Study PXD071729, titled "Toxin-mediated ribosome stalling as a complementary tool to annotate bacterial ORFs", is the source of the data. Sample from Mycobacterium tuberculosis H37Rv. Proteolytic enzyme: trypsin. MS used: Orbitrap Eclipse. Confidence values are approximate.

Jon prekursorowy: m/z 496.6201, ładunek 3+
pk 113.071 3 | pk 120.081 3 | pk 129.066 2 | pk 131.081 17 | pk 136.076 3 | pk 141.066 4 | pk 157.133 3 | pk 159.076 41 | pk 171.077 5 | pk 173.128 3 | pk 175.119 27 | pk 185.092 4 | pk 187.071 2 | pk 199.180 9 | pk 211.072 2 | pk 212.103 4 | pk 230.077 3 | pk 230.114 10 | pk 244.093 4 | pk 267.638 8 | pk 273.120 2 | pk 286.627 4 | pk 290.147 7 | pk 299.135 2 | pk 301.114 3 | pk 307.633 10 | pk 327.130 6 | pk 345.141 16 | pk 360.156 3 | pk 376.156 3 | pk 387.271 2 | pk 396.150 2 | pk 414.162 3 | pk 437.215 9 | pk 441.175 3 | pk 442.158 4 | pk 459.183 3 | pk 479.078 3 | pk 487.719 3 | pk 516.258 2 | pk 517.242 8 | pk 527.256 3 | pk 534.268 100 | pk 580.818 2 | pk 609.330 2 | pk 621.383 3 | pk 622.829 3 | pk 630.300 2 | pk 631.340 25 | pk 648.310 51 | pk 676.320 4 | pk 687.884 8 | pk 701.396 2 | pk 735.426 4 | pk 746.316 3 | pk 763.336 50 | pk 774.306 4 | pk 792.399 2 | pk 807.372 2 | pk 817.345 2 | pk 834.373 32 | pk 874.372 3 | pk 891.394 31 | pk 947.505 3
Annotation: 175.12 = y1+ +R, 387.27 = y3+ +LV, 621.38 = y5+ +PH, 735.43 = y6+ +N, 947.51 = y8+ +PD, 580.82 = y10++ +GR, 631.34 = y11++ +T, 687.88 = y12++ +I, 622.83 = y11-NH3++, 199.18 = a2+
Best candidate: LITGRPDNPHLVR, 90%
PTMs: none | Calculated monoisotopic mass: 1486.8368 Da | Precursor mass error: +1.1 ppm | Explained intensity: 14% | Stretches of unproven order: G4-R5, P6-D7, P9-H10, L11-V12
Likely interfering peptide: TGADNPFDR [z=2] - 159.08 = b2+, 230.11 = b3+, 290.15 = y2+, 345.14 = b4+, 437.22 = y3+, 459.18 = b5+, 534.27 = y4+, 648.31 = y5+, 763.34 = y6+, 834.37 = y7+, 891.39 = y8+